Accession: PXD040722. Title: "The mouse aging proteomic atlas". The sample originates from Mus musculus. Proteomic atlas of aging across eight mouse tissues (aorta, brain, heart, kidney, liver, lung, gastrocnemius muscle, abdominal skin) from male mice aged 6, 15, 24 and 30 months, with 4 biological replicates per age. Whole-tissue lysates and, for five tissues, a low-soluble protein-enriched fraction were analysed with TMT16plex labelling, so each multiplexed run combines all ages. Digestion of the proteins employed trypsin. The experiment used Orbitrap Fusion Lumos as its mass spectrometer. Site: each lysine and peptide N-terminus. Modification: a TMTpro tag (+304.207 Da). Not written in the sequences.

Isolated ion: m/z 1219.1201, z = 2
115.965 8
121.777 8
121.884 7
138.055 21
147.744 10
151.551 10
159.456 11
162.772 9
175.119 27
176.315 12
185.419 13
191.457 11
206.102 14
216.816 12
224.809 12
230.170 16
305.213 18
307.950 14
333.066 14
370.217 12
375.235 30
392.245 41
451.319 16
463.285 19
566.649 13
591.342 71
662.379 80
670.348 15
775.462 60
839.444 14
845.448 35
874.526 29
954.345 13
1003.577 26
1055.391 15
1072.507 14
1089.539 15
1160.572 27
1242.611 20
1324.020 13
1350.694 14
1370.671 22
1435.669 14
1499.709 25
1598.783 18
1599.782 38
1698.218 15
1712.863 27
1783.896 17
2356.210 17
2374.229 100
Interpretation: SAQALVEQM[+15.9949]ANEGVNAESIR, probability 99%
Elemental formula: C94[13C]7H170N28[15N]2O37S | Monoisotopic mass: 2436.2239 Da | Intensity explained: 46% | Bond coverage: 10 of 19 | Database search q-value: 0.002 | Protein match: Dystrophin (Dmd, P11531) | Protein positions: 785-804 | Residues whose order the peaks leave open: Q8-E12, G13-E17, S18-I19
Peak assignments: b4+ at 662.379, b3+ at 591.342, b5+ at 775.462, b1+ at 392.245, y8+ at 845.448, y3+ at 375.235, b6+ at 874.526, y1+ at 175.119, b7+ at 1003.577, y14-CH4SO+ at 1499.709, y13-CH4SO+ at 1370.671, y12-CH4SO+ at 1242.611, b2+ at 463.285, intact tag at 305.213, y15-CH4SO+ at 1598.783